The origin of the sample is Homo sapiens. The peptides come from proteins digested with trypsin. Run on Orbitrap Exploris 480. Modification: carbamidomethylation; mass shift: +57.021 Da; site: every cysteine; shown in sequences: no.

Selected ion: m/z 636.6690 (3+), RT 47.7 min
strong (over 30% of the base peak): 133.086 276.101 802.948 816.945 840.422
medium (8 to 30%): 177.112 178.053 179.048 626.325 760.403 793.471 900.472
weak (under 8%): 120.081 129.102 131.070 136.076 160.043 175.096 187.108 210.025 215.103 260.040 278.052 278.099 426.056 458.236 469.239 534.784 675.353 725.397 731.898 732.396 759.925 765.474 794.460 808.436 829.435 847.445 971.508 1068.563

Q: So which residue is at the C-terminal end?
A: Cysteine (C)

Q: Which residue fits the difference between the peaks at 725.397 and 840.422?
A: Observed 115.025, residue mass 115.027, matched to aspartate (D).

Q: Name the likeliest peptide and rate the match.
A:
1. DVSRPAVDPAANRLGLPC, probability 99%

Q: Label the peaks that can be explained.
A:
y1: 179.048
a2: 187.108
b2: 215.103
y2: 276.101
b4: 458.236
b9 2+: 469.239
y10 2+: 534.784
b6: 626.325
b13 2+: 675.353
b7: 725.397
b14 2+: 731.898
b14 2+ iso1: 732.396
b15 2+: 760.403
b16-NH3 2+: 808.436
b16 2+: 816.945
y7: 829.435
b8: 840.422
y16 2+: 847.445
y8: 900.472
y9: 971.508
y10: 1068.563

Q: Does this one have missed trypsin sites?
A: Missed cleavage count: 1; located after R13.

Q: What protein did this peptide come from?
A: Neuropeptide W (NPW, Q8N729), residues 142 to 159.

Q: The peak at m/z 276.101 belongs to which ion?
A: The peak at m/z 276.101 belongs to y2, i.e. the last 2 residues (PC), charge 1+.